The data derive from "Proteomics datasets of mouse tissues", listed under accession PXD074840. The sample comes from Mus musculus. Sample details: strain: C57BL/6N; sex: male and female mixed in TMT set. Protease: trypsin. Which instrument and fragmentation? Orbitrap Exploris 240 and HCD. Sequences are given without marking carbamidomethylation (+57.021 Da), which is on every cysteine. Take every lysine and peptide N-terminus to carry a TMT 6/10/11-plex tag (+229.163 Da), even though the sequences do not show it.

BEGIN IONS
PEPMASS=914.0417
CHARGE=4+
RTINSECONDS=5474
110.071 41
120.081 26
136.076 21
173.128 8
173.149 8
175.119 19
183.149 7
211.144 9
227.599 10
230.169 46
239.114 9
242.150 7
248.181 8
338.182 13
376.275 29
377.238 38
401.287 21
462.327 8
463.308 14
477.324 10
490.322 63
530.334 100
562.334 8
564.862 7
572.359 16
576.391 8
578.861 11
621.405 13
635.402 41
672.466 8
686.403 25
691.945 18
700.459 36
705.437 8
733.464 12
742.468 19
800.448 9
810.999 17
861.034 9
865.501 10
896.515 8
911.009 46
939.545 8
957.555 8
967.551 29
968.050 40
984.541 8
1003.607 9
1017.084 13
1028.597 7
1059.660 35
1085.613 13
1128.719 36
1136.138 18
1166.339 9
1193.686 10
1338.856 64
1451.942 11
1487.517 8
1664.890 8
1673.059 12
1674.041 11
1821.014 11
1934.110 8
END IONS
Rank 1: KFPLDPLITHVLPFEKINEAFDLLR
Confidence: 90%
Mods: only the fixed ones; Calculated mass: 3652.1365 Da; Precursor mass error: +0.3 ppm; Intensity explained: 52%; Cleavages seen: 10 of 24; From protein: Alcohol dehydrogenase 1 (Adh1, P00329); Residues: 340-364; Taxon: Mus musculus; Measured neutral mass: 3652.138 Da
Labelled peaks:
| m/z | ion |
|---|---|
| 110.071 | Imm-H |
| 120.081 | Imm-F |
| 175.119 | y1 |
| 183.149 | internal-PL-CO |
| 211.144 | internal-PL |
| 230.169 | intact tag |
| 239.114 | internal-TH |
| 338.182 | internal-THV |
| 401.287 | y3 |
| 530.334 | b5^2 |
| 562.334 | internal-PLITH |
| 578.861 | b6^2 |
| 635.402 | b7^2 |
| 691.945 | b8^2 |
| 733.464 | b9-H2O^2 |
| 742.468 | b9^2 |
| 810.999 | b10^2 |
| 865.501 | y20^3 |
| 911.009 | y13^2 |
| 967.551 | y14^2 |
| 968.050 | y14^2 M+1 |
| 1017.084 | y15^2 |
| 1059.660 | b5 |
| 1085.613 | y16^2 |
| 1136.138 | y17^2 |
| 1821.014 | y13 |
| 1934.110 | y14 |
Probably mixed in: FLPLPLTQLLSK (2+), giving y1 376.275, y2 463.308, b2 490.322, y3 576.391, b4 700.459, y8 1128.719, y10 1338.856, y11 1451.942